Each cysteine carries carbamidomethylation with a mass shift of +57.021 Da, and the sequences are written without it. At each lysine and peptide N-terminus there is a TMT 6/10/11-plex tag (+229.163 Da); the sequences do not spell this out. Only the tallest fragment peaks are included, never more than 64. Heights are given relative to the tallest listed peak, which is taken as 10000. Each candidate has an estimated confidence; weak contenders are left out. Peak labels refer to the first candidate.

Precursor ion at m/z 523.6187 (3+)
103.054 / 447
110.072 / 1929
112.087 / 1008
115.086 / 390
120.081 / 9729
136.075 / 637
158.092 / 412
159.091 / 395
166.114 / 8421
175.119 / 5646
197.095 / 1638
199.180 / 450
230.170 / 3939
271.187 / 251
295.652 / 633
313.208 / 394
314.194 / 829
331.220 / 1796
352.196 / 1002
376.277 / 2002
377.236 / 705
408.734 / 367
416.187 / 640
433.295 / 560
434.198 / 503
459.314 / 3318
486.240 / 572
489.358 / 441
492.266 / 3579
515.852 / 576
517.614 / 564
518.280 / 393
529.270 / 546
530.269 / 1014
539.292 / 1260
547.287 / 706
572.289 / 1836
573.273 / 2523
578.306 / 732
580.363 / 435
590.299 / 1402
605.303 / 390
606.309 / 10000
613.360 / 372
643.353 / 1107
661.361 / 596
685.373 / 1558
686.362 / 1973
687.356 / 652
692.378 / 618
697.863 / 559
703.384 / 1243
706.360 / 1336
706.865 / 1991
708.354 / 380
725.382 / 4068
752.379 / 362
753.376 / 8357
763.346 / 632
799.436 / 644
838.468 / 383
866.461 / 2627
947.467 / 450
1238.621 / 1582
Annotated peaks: y1+ at 175.119 | y2+ at 331.220 | y2++ at 166.114 | y5+ at 590.299 | y5++ at 295.652 | y6+ at 703.384 | y6++ at 352.196 | y7++ at 408.734 | y9++ at 539.292 | b1+ at 377.236 | b2+ at 492.266 | b3+ at 606.309 | b4+ at 753.376 | b5+ at 866.461 | b9+ at 1238.621 | b10++ at 697.863 | y1-NH3+ at 158.092 | y2-H2O+ at 313.208 | y2-NH3+ at 314.194 | y4-NH3+ at 486.240 | y5-H2O+ at 572.289 | y5-NH3+ at 573.273 | y6-H2O+ at 685.373 | y6-NH3+ at 686.362 | y7-NH3+ at 799.436 | a3+ at 578.306 | a4+ at 725.382 | a5+ at 838.468 | parent-H2O+++ at 517.614 | internal SGDR at 416.187 | immonium R-NH3 at 112.087 | immonium F at 120.081 | cleaved tag at 230.170
Sequences that fit:
1) FDNFIISGDRR (high)
Modifications: only the fixed ones
Elemental formula: C67[13C]4H110N19[15N]O20
Calculated monoisotopic mass: 1567.8310 Da
Taxon: Mus musculus
Measured neutral mass: 1567.834 Da
Peptide ends: one end was not made by the enzyme

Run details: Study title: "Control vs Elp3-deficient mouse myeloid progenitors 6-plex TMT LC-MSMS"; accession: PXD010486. The specimen is from Mus musculus. Conditions of this sample: material: bone marrow myeloid progenitor cells (Lineage- Sca1- Kit+); genotypes mixed: control (Elp3 floxed) and Elp3-deficient (Elp3 floxed vav-iCre), 3 each. The proteins were cleaved with trypsin. Acquisition was done on Q Exactive.